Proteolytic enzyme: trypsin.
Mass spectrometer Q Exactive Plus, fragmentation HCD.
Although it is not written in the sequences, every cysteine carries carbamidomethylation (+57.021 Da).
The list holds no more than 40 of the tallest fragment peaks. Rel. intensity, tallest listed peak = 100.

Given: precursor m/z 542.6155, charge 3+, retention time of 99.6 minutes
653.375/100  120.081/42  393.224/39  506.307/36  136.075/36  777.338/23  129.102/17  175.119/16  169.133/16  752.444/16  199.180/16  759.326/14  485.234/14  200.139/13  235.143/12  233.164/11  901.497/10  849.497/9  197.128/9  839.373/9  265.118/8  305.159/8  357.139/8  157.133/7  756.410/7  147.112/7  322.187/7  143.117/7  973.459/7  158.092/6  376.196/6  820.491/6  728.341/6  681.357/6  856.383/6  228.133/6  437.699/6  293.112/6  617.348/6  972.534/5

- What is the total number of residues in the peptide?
  The peptide has 14 residues.

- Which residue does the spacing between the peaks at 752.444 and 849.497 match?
  A gap of 97.053 fits proline (P), residue mass 97.053.

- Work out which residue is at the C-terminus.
  That is arginine (R).

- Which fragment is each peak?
  y(1) +R (175.119); y(2) +F (322.187); y(3) +A (393.224); y(4) +I (506.307); y(5) +F (653.375); y(6) +V (752.444); y(7) +P (849.497); b(2) +YE (293.112); b(7) (777.338); b(8)++ +P (437.699); b(9) +V (973.459); y(1)-NH3 (158.092); y(2)-NH3 (305.159); y(3)-NH3 (376.196); b(7)-H2O (759.326); b(8)-H2O (856.383); a(2) (265.118); internal-PV-CO (169.133); internal-PV (197.128); internal-PDGS (357.139); immonium F (120.081); immonium Y (136.075)

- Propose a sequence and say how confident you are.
  YEKPDGSPVFIAFR
Conf.: near certain

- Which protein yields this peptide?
  CD166 antigen (Alcam, Q61490), residues 58 to 71.

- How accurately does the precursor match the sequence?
  That is an error of -0.2 ppm, since the calculated m/z is 542.6156.

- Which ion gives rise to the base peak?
  For m/z 653.375, the assignment is y(5): the last 5 residues (FIAFR), charge 1+.